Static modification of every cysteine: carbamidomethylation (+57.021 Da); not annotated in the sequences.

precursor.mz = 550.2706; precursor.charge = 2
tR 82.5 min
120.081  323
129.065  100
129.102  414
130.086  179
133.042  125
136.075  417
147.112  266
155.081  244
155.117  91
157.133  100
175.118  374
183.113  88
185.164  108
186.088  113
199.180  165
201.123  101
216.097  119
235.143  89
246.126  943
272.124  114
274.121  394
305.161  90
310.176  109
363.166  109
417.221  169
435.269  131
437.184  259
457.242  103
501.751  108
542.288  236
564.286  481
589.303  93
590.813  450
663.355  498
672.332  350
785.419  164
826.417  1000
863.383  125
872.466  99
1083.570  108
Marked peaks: y7 (826.42), a2 (246.13), y6 (663.36), y5 (564.29), Imm-Y (136.08), b2 (274.12), y1 (175.12), Imm-F (120.08), b3 (437.18), y4 (417.22), a1 (133.04), internal-GQ (186.09)
Top hit: CLYVFGGQR
Certainty: 99%
Elemental formula: C49H74N14O13S; Precursor mass error: -1.3 ppm; Bonds covered: 5 of 8; Taxon: Mus musculus; Measured neutral mass: 1098.527 Da; Order taken from the database: C1-L2, G6-Q8

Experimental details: Species: Mus musculus. Sample details: strain: Pkd1 flox/flox; Pax8rtTA; TetOCre; material: primary kidney cell culture; extract: anti-Anks3 immunoprecipitate, 75 kDa gel band. Proteins were proteolysed with trypsin. These spectra were measured on Q Exactive Plus.